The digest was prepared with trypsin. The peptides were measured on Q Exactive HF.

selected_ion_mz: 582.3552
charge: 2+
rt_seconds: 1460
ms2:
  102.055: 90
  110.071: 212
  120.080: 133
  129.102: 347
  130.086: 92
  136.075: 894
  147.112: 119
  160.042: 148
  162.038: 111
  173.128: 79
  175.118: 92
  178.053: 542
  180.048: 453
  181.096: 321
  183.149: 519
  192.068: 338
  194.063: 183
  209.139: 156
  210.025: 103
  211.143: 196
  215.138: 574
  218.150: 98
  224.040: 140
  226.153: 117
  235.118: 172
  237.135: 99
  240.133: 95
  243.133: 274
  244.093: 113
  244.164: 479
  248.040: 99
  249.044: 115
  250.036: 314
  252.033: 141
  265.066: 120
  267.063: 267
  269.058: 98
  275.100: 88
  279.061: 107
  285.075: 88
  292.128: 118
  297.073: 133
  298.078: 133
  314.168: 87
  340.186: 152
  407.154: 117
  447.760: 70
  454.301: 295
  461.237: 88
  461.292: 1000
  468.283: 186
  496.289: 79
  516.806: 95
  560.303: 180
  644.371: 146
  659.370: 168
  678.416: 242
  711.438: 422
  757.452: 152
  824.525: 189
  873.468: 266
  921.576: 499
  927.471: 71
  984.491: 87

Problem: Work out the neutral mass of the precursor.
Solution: Computed: 1162.696 Da. Method: (m/z − 1.00728) × 2.

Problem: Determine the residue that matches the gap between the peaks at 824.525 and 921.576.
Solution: Observed 97.051, residue mass 97.053, matched to proline (P).

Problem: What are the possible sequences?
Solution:
  LEPIEKPLPK - 0.99

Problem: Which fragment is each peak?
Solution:
147.11  y1 +K
244.16  y2 +P
454.30  y4 +PL
711.44  y6 +EK
824.53  y7 +I
921.58  y8 +P
461.29  y8^2
243.13  b2 +LE
340.19  b3 +P
129.10  y1-H2O
130.09  y1-NH3
226.15  y2-H2O
516.81  y9-H2O^2
215.14  a2
468.28  int PIEK
678.42  int PIEKPL
102.06  immonium E

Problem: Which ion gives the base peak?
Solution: The peak at m/z 461.292 comes from y8^2, that is, the last 8 residues (PIEKPLPK), charge 2+.

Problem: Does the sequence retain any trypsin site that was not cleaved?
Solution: No site was missed.

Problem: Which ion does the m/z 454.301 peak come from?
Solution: m/z: 454.301 | Ion: y4 | Description: the last 4 residues (PLPK), charge 1+

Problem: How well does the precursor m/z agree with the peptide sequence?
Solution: Computed m/z 582.3554, giving -0.3 ppm error.